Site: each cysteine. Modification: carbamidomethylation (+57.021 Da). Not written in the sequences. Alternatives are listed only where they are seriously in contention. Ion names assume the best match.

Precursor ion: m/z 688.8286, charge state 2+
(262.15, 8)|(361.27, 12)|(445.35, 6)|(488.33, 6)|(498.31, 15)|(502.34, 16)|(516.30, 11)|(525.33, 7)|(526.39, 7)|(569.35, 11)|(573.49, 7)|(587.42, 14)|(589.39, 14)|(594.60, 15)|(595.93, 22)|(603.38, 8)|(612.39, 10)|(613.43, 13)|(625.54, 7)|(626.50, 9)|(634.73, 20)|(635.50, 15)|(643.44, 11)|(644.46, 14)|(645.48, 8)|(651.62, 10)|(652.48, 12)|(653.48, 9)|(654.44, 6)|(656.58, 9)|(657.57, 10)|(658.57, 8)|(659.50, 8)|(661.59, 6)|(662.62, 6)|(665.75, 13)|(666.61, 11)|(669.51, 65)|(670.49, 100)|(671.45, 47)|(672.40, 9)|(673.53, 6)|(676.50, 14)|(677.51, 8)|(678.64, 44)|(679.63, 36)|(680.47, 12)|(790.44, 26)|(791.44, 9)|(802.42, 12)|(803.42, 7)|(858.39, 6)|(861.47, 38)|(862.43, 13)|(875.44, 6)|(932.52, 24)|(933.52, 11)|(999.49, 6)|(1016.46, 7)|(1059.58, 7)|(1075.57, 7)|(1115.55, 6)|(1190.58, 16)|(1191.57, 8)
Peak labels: y2 +DK at 262.15 | y3 +V at 361.27 | y5 +DI at 589.39 | y6 +S at 676.50 | y7 +N at 790.44 | y8 +A at 861.47 | y9 +A at 932.52 | y10 +E(+14.02) at 1075.57 | y11 +D at 1190.58 | y11^2 at 595.93 | b4 at 445.35 | b5 +A at 516.30 | b10 at 1016.46 | b11 +V at 1115.55 | b5-18 at 498.31 | b6-18 at 569.35 | b10-17 at 999.49 | a5 at 488.33 | a9 at 875.44 | y6 iso1 at 677.51 | y7 iso1 at 791.44 | y8 iso1 at 862.43 | y9 iso1 at 933.52 | y11 iso1 at 1191.57
Proposed peptides:
* SVDE(+14.02)AANSDIVDK - probable, 85%
PTMs: methylation on E4
Molecular formula: C56H93N15O25
Share of listed intensity explained: 32%
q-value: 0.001
Observed mass: 1375.643 Da

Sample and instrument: Digestion was done with trypsin. The instrument was LTQ Orbitrap Velos. The fragment scans are low resolution (about ±0.5 m/z).